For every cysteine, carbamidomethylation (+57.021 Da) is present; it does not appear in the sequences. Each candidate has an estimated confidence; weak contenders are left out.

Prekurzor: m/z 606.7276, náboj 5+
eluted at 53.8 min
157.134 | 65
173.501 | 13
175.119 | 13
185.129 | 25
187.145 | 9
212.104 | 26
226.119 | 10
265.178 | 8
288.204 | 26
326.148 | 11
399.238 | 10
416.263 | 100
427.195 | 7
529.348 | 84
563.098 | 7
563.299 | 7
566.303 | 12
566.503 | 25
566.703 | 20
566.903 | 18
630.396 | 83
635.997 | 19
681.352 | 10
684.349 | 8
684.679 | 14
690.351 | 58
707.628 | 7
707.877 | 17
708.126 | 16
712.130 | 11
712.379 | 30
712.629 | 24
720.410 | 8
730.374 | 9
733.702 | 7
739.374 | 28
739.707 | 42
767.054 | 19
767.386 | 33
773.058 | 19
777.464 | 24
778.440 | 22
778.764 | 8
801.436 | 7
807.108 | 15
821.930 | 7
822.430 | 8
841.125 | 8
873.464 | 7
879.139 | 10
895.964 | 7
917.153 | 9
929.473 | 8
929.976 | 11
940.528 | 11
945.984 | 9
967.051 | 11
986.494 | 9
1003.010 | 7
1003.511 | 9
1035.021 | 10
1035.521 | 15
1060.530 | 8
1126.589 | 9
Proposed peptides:
#1 ALPNNTSSSPQPKKKPLDGEYFTLQIR 90%
Modifications: none
Molecular formula: C135H217N37O42
Calculated mass: 3028.5982 Da
Error: +1.1 ppm
Bond coverage: 11 of 26
Taxon: Homo sapiens
Neutral mass: 3028.602 Da
Order not fixed by the main ion series: A1-L2, P3-T6, S7-Q11, P12-D18, G19-E20
Assignments:
| m/z | ion |
|---|---|
| 416.263 | y3 |
| 529.348 | y4 |
| 630.396 | y5 |
| 157.134 | a2 |
| 212.104 | internal PN |
| 288.204 | y2 |
| 185.129 | b2 |
| 777.464 | y6 |
| 807.108 | y21+++ |
| 175.119 | y1 |
| 967.051 | y16++ |
| 326.148 | internal PNN |
| 940.528 | y7 |
| 226.119 | internal PQ |
| 399.238 | y3-NH3 |
| 1126.589 | y9 |
| 265.178 | y4++ |
| 427.195 | internal PNNT |

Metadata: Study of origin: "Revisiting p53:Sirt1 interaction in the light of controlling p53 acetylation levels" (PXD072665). Origin (species): Homo sapiens. Recorded for this sample: material: recombinant acetylated p53 with Sirt1; genotype: p53 wild type (tetrameric), acetylated by p300; treatment: Sirt1 deacetylation with NAD+; time: 0 min after Sirt1 addition; extract: ArgC digest. Fragmented by HCD.